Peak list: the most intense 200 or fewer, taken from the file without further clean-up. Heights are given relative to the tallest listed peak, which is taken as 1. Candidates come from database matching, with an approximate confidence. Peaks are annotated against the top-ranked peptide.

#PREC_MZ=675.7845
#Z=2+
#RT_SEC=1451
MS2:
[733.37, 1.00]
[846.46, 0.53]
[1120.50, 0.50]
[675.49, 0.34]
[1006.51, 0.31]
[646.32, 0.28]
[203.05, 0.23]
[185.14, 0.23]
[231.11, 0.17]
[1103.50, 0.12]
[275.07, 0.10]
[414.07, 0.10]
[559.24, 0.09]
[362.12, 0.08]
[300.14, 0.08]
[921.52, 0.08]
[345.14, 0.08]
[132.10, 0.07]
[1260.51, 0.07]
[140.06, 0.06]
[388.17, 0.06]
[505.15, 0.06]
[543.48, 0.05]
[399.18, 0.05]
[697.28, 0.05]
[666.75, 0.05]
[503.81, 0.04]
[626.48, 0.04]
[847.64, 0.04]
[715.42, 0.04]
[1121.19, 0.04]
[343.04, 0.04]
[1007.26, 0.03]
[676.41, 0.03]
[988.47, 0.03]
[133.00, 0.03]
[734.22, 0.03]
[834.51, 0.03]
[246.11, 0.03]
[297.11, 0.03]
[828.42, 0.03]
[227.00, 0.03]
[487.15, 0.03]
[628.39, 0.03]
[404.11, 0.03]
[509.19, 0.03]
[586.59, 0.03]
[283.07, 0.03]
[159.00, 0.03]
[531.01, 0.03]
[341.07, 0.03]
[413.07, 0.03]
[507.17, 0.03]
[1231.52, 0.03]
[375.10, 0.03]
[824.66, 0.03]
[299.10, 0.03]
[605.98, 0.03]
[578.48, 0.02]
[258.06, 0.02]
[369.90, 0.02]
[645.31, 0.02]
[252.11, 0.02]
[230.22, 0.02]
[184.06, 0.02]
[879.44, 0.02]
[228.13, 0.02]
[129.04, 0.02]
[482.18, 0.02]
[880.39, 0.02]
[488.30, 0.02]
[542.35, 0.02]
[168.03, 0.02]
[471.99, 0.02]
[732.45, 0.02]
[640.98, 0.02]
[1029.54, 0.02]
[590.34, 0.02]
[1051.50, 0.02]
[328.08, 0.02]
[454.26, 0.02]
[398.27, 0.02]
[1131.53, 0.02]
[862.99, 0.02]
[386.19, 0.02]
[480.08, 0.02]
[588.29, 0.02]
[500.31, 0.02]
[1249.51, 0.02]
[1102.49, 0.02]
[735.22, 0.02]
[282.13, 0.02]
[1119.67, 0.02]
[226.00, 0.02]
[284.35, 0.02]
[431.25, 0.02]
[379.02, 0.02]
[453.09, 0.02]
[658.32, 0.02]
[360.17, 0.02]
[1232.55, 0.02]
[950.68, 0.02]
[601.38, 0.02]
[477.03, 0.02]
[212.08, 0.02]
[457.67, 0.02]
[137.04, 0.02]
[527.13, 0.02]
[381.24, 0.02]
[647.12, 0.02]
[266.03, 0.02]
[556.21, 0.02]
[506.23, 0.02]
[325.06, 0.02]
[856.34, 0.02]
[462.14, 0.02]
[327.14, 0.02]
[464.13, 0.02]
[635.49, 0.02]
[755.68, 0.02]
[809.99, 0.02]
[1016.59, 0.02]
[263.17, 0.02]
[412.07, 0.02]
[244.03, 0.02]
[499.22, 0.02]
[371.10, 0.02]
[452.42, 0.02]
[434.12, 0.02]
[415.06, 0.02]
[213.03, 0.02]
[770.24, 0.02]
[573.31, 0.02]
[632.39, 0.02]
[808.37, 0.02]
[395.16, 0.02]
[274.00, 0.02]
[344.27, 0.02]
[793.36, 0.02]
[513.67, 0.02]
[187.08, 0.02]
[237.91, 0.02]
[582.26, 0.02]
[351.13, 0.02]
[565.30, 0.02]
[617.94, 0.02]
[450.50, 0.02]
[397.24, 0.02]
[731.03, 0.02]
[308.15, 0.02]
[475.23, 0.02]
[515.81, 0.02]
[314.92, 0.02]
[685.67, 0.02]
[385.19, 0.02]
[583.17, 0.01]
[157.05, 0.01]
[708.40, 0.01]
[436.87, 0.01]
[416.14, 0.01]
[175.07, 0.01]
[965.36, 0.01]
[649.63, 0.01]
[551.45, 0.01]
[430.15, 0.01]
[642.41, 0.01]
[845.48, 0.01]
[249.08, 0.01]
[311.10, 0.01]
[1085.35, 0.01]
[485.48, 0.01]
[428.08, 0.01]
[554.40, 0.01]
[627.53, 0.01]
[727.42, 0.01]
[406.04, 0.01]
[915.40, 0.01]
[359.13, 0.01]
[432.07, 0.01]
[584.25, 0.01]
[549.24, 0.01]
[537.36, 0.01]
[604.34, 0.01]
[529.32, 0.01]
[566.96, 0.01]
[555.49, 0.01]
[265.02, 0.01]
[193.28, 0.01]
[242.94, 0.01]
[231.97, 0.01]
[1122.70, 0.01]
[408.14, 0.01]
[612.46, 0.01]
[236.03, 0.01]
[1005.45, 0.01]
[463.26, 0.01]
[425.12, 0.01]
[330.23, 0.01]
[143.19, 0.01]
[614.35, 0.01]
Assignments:
ion	m/z
y_1	185.14
y_2	300.14
y_3	399.18
y_4	559.24
y_5	646.32
y_6	733.37
y_7	846.46
y_8	1006.51
y_9	1120.50
y_10	1249.51
b_2	231.11
b_3	345.14
b_4	505.15
b_9	1051.50
y_2-H2O	282.13
y_7-H2O	828.42
y_8-H2O	988.47
y_9-H2O	1102.49
y_9-NH3	1103.50
y_10-H2O	1231.52
b_3-NH3	328.08
b_4-H2O	487.15
a_2	203.05
b_4+i	506.23
y_6+i	734.22
y_7+i	847.64
Top candidate: TENC[+57.0215]LSSC[+57.0215]VDR[+10.0083] [secure]
Modified residues: carbamidomethylation on C4, carbamidomethylation on C8 and a heavy SILAC label on R11
Theoretical neutral mass: 1349.5579 Da
Precursor error: -2.6 ppm
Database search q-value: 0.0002
Species: Homo sapiens
Observed mass: 1349.554 Da

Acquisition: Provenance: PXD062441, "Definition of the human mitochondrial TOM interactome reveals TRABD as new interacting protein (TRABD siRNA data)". The sample originates from Homo sapiens. Sample conditions: strain: HEK293 Flp-In T-REx; material: whole cell lysate; medium: SILAC DMEM high glucose with 10% dialyzed FBS; time: 72 h after siRNA transfection; silac mix: TRABD siRNA versus non-targeting siRNA. Enzymatic digestion was performed using trypsin. Instrument: Orbitrap Ascend, HCD. The fragment scans are low resolution (about ±0.5 m/z).